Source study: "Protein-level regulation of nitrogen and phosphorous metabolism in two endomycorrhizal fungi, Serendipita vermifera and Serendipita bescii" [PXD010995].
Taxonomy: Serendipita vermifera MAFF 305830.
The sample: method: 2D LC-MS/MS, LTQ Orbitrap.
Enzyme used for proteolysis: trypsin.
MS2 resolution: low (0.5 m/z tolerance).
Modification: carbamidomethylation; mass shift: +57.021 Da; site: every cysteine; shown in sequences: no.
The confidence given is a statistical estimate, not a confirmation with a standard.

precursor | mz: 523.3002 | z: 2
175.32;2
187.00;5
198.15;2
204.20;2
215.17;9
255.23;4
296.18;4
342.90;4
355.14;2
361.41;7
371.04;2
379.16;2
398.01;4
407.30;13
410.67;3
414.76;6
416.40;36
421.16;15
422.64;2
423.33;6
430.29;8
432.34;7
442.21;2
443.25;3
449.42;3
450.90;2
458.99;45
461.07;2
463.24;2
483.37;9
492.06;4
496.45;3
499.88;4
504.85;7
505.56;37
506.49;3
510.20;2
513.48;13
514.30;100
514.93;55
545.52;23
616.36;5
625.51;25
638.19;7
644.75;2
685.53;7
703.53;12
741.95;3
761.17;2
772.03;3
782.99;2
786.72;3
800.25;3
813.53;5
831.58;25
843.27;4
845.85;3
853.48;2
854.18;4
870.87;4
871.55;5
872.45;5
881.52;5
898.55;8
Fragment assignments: {"b2": 215.17, "y3": 361.41, "y8-H2O^2+": 407.30, "y8^2+": 416.40, "b4": 430.29, "y4": 432.34, "b5-H2O": 483.37, "prec-H2O^2+": 514.30, "y5": 545.52, "y7": 703.53, "y8-H2O": 813.53, "y8": 831.58, "a9": 871.55, "b9-H2O": 881.52}
Likeliest peptide: DVQSAIATIK (very strong, 99%)
Modifications: none
Formula: C45H80N12O16
Explained intensity: 43%
Bond coverage: 6 of 9
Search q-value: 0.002
Protein: Tubulin alpha chain (M408DRAFT_328803, A0A0C2XKJ8)
Species: Serendipita vermifera